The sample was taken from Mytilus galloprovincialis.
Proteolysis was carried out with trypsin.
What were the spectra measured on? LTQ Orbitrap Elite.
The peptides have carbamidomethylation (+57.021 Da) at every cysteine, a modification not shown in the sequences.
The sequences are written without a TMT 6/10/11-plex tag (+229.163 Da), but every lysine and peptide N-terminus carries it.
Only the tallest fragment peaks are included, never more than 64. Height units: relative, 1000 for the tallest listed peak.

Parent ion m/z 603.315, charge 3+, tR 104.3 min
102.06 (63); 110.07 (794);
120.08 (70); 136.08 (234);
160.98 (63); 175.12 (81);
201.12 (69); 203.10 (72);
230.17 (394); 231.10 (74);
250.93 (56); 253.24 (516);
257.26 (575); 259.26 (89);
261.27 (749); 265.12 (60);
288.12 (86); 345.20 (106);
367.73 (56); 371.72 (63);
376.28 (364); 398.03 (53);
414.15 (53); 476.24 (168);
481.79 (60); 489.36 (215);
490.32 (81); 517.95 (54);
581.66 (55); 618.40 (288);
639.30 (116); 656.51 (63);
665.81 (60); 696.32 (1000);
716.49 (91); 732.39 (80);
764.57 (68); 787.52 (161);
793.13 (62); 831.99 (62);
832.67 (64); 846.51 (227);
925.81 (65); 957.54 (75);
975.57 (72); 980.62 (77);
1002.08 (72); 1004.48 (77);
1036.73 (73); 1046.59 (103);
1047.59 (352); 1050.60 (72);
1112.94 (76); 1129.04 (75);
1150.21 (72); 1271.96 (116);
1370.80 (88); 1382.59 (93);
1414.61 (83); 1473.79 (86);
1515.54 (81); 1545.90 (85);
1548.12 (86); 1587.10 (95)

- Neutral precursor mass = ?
  Using (m/z − 1.00728) × 3, the mass is 1806.923 Da.

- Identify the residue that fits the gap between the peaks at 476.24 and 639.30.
  Gap: 163.06 | Match: tyrosine (Y) | Residue mass: 163.06

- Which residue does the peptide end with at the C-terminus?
  Lysine (K)

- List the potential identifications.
  MDYGHEEVELK
Probability: 0.99

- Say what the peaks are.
  102.06,E immonium
110.07,H immonium
136.08,Y immonium
230.17,whole tag
376.28,y1
476.24,b2
489.36,y2
618.40,y3
639.30,b3
696.32,b4
846.51,y5
957.54,y6-H2O
975.57,y6

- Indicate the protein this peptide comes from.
  Glutamate synthase (NADPH/NADH) (MGAL_10B036620, A0A8B6CAD4), residues 591 to 601.

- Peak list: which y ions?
  y1, y2, y3, y5 and y6.

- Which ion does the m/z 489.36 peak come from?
  m/z 489.36 is labelled y2, which refers to the last 2 residues (LK), charge 1+.